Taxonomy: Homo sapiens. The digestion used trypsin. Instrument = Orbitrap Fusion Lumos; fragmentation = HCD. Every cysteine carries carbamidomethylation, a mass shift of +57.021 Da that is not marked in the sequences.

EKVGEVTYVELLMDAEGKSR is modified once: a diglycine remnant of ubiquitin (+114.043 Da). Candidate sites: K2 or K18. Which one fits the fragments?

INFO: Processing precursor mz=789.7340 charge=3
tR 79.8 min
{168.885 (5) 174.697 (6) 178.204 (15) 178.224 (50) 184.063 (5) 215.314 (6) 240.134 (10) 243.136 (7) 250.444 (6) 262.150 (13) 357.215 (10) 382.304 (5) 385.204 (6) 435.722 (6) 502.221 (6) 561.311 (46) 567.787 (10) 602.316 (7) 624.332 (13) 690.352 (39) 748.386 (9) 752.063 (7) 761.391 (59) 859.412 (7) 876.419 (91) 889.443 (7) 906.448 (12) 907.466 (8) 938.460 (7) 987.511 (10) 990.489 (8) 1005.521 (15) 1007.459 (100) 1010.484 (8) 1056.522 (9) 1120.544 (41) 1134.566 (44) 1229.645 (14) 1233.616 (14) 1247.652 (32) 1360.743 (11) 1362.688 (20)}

A modification at K18 accounts for y6 at 761.391, y7 at 876.419 and y8 at 1007.459, whereas one at K2 does not. The site of modification is K18; the peptide is EKVGEVTYVELLMDAEGK(+114.04)SR.

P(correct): 99%
Peak labels: 1007.459 is y8; 876.419 is y7; 761.391 is y6; 561.311 is y4; 1134.566 is b10; 1120.544 is y9; 690.352 is y5; 1247.652 is b11; 1362.688 is y11; 1005.521 is b9; 1233.616 is y10; 1229.645 is b11-H2O; 262.150 is y2; 624.332 is b11++; 906.448 is b8; 1360.743 is b12; 240.134 is b2-H2O; 987.511 is b9-H2O; 357.215 is b3; 567.787 is b10++; 243.136 is internal EL; 889.443 is b8-NH3